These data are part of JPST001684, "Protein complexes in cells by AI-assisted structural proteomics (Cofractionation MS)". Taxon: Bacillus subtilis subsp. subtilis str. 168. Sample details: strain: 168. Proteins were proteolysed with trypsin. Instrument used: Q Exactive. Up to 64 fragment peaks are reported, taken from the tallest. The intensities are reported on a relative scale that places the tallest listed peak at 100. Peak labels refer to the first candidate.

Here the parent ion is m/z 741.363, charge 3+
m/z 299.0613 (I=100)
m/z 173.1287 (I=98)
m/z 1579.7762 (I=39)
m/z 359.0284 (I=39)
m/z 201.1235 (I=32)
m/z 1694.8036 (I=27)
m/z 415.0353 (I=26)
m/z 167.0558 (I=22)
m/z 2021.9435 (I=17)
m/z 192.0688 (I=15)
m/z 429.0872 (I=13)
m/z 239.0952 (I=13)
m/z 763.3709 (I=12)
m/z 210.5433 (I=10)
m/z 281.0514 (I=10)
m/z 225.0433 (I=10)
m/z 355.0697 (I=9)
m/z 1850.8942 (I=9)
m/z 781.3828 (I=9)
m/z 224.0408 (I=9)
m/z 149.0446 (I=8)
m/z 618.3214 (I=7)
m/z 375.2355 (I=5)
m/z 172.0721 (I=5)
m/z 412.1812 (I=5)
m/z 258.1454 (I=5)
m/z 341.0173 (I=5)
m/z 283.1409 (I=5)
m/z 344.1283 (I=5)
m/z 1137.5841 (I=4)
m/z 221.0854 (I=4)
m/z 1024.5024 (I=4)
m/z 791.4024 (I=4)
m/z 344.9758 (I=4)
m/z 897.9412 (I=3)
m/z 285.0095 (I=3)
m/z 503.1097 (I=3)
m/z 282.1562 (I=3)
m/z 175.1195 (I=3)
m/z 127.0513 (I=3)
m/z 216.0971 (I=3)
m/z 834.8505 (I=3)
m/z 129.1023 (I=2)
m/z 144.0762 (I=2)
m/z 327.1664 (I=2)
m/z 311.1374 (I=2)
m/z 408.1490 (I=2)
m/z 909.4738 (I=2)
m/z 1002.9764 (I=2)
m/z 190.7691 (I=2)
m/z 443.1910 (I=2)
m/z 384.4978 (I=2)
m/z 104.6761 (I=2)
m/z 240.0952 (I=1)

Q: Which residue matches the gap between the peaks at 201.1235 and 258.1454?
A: Difference 57.0219, in line with glycine (G) (residue mass 57.0215).

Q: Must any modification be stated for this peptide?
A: None to report.

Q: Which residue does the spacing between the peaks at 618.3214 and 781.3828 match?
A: Measured gap 163.0614 versus residue mass 163.0633: a match to tyrosine (Y).

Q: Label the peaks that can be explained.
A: int. GN-CO at 144.08, int. GN at 172.07, a2 at 173.13, y1 at 175.12, b2 at 201.12, b3 at 258.15, int. DPM at 344.13, y3 at 375.24, b5-NH3 at 412.18, y6 at 618.32, y7-H2O at 763.37, y7 at 781.38, y8 at 909.47, y19-NH3 2+ at 1002.98, y9 at 1024.50, y10 at 1137.58, y14 at 1579.78, y15 at 1694.80, y17 at 1850.89, y19 at 2021.94

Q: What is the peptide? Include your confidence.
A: SLGNGVDPMDVIDKYGADSLR (99%)

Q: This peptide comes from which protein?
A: Valine--tRNA ligase (valS, Q05873), residues 529 to 549.

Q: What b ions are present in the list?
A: b2 and b3.